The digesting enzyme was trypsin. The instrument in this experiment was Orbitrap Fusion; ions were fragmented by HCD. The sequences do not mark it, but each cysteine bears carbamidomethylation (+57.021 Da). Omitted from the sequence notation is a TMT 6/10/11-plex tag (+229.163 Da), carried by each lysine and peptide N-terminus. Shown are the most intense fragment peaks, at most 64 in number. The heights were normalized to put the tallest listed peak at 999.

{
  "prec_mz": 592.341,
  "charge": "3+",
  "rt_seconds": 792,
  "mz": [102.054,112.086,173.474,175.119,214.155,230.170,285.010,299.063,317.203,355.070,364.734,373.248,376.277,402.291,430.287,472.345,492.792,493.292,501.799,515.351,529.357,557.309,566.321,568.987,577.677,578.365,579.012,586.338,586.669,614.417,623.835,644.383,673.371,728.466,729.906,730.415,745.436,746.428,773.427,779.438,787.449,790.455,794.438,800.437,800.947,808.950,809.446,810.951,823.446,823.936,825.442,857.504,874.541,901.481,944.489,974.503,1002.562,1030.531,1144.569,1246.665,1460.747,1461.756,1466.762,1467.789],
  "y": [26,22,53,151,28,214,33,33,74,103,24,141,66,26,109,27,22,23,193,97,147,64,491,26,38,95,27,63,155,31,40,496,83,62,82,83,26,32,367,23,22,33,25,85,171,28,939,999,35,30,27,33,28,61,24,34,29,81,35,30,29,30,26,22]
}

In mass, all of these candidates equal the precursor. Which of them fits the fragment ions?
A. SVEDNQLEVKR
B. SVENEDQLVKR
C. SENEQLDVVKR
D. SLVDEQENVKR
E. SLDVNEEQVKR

Choose D, SLVDEQENVKR.

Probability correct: 0.99
Interpreted peaks: Imm-E (102.054) | Imm-R-NH3 (112.086) | y1 (175.119) | intact tag (230.170) | b1 (317.203) | y4-NH3++ (364.734) | y4++ (373.248) | a2 (402.291) | b2 (430.287) | y6-H2O++ (492.792) | y6-NH3++ (493.292) | y6++ (501.799) | y2-NH3 (515.351) | b3 (529.357) | y7++ (566.321) | p-H2O+++ (586.338) | p-NH3+++ (586.669) | y3-NH3 (614.417) | y8++ (623.835) | b4 (644.383) | y9++ (673.371) | y4-NH3 (728.466) | y10++ (729.906) | a5 (745.436) | b5 (773.427) | b10++ (800.947) | y5-NH3 (857.504) | y5 (874.541) | b6 (901.481) | b7 (1030.531) | b8 (1144.569) | y8 (1246.665)